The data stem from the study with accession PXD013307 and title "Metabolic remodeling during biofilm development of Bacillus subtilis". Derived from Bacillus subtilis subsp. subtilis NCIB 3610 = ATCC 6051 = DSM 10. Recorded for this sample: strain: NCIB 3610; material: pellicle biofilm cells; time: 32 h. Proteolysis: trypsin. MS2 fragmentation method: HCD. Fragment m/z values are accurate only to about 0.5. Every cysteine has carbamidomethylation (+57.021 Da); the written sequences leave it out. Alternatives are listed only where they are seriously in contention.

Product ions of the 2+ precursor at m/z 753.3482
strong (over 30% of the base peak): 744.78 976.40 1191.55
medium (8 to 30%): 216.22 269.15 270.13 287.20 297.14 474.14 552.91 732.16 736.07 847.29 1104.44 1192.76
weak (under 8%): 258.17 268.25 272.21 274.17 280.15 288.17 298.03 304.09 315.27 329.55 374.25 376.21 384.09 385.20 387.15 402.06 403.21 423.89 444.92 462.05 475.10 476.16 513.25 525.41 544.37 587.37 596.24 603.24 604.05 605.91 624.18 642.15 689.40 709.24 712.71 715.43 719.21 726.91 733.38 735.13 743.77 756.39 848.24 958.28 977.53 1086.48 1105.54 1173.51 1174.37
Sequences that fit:
1. QWSKEDEEAVER - confident
Modifications: none; Monoisotopic mass: 1504.6794 Da; Backbone bonds with an ion: 9 of 11; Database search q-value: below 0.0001; From protein: Probable siderophore transport system ATP-binding protein YusV (yusV, O32188)
Ion assignments:
* 287.20 = a2 or y2-NH3
* 297.14 = b2-H2O
* 304.09 = y2
* 315.27 = b2
* 384.09 = b3-H2O
* 402.06 = b3
* 474.14 = y4
* 475.10 = y4 isotope
* 513.25 = b4-NH3
* 552.91 = y9++
* 596.24 = y10++
* 603.24 = y5
* 604.05 = y5 isotope
* 642.15 = b5-NH3
* 689.40 = y11++
* 732.16 = y6
* 756.39 = b6-H2O
* 847.29 = y7
* 848.24 = y7 isotope
* 958.28 = y8-H2O
* 976.40 = y8
* 977.53 = y8 isotope
* 1104.44 = y9
* 1105.54 = y9 isotope
* 1173.51 = y10-H2O
* 1191.55 = y10